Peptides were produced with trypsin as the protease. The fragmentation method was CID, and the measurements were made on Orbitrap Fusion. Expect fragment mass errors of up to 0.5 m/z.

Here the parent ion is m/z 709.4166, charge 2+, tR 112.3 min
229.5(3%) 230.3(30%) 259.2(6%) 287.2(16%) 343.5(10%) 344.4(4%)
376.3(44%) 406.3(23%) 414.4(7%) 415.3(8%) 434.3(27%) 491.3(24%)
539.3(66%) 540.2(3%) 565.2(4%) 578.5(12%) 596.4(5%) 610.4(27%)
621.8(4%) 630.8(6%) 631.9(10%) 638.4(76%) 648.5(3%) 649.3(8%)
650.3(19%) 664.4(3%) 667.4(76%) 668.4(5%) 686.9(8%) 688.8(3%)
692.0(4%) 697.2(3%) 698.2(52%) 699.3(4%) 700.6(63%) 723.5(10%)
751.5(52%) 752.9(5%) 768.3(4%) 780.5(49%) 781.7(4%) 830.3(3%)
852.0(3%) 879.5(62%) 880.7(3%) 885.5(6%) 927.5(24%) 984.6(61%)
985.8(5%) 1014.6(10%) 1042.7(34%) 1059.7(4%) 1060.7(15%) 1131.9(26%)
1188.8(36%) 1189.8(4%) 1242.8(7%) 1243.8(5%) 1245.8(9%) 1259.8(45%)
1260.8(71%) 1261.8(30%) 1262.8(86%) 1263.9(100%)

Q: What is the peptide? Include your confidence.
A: {"[TMT6plex]-GFGFIQYK[TMT6plex]": 0.99}

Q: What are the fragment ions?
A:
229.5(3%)[?] 230.3(30%)[?] 259.2(6%)[a1] 287.2(16%)[b1] 343.5(10%)[?] 344.4(4%)[?]
376.3(44%)[y1] 406.3(23%)[a2] 414.4(7%)[?] 415.3(8%)[?] 434.3(27%)[b2] 491.3(24%)[b3]
539.3(66%)[y2] 540.2(3%)[y2+i] 565.2(4%)[?] 578.5(12%)[?] 596.4(5%)[?] 610.4(27%)[a4]
621.8(4%)[?] 630.8(6%)[?] 631.9(10%)[?] 638.4(76%)[b4] 648.5(3%)[?] 649.3(8%)[y3-H2O]
650.3(19%)[y3-NH3] 664.4(3%)[?] 667.4(76%)[y3] 668.4(5%)[y3+i] 686.9(8%)[?] 688.8(3%)[?]
692.0(4%)[?] 697.2(3%)[?] 698.2(52%)[?] 699.3(4%)[?] 700.6(63%)[p-H2O(2+)] 723.5(10%)[a5]
751.5(52%)[b5] 752.9(5%)[?] 768.3(4%)[?] 780.5(49%)[y4] 781.7(4%)[y4+i] 830.3(3%)[?]
852.0(3%)[?] 879.5(62%)[b6] 880.7(3%)[b6+i] 885.5(6%)[?] 927.5(24%)[y5] 984.6(61%)[y6]
985.8(5%)[y6+i] 1014.6(10%)[a7] 1042.7(34%)[b7] 1059.7(4%)[?] 1060.7(15%)[?] 1131.9(26%)[?]
1188.8(36%)[?] 1189.8(4%)[?] 1242.8(7%)[?] 1243.8(5%)[?] 1245.8(9%)[?] 1259.8(45%)[?]
1260.8(71%)[?] 1261.8(30%)[?] 1262.8(86%)[?] 1263.9(100%)[?]

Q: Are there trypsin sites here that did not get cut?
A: Zero.

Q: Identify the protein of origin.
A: RNA-binding protein 39 (PAPYR_8472, A0ABQ8UD27), residues 684 to 691.